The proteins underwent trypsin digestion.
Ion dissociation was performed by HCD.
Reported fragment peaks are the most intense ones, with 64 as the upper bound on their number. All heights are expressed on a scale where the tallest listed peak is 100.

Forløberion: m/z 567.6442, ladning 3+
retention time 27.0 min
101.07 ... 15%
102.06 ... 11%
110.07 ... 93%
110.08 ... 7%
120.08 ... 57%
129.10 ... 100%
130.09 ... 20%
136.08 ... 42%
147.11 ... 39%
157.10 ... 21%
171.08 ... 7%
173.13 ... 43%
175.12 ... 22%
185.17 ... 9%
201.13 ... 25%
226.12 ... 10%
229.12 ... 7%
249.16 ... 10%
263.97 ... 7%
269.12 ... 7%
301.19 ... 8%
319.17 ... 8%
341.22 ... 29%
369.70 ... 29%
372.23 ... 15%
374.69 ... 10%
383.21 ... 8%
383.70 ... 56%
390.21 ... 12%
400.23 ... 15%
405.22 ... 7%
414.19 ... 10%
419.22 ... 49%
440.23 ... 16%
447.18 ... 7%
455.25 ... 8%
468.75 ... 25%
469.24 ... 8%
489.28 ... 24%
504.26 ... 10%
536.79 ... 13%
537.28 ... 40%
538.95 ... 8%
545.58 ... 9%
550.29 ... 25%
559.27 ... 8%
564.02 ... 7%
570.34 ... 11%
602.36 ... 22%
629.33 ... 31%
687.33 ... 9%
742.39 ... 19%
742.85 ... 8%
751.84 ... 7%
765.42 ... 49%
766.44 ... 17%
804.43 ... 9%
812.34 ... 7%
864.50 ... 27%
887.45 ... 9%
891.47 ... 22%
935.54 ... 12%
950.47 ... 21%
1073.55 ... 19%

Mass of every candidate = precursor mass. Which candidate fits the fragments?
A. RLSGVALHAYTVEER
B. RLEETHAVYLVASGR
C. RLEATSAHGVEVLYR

Best fit: B

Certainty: 99%
Explained peaks: {"102.06": "E immonium", "110.07": "H immonium", "136.08": "Y immonium", "175.12": "y1", "319.17": "y3", "374.69": "b6-H2O++", "383.70": "b6++", "390.21": "y4", "419.22": "b7++", "468.75": "b8++", "489.28": "y5", "536.79": "y10++", "550.29": "b9++", "602.36": "y6", "629.33": "b5", "765.42": "y7", "864.50": "y8", "935.54": "y9"}